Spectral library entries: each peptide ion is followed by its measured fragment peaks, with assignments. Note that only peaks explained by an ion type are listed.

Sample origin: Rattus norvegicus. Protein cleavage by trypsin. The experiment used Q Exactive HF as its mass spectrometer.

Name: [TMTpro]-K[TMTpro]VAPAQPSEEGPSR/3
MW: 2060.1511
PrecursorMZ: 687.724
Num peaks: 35
175.119 10 y1
297.156 5 int. PAQ
305.214 6 whole tag
342.177 5 y3-NH3
359.204 3 y3
399.199 6 y4-NH3
416.225 34 y4
429.701 3 y8++
502.841 3 b4++
545.268 16 y5
674.311 4 y6
681.722 3 p-H2O+++
694.432 4 b8++
709.521 7 a1
737.516 24 b1
761.343 8 y7
808.590 9 a2
836.585 30 b2
841.367 7 y8-NH3
858.395 72 y8
879.627 12 a3
907.622 66 b3
969.427 7 y9-NH3
986.455 10 y9
1057.492 12 y10
1075.711 19 b5
1137.517 7 y11-NH3
1154.544 100 y11
1175.776 15 a6
1203.771 51 b6
1225.581 40 y12
1324.650 37 y13
1516.900 5 b9
1645.938 6 b10
1702.968 3 b11
Certainty: high, 99%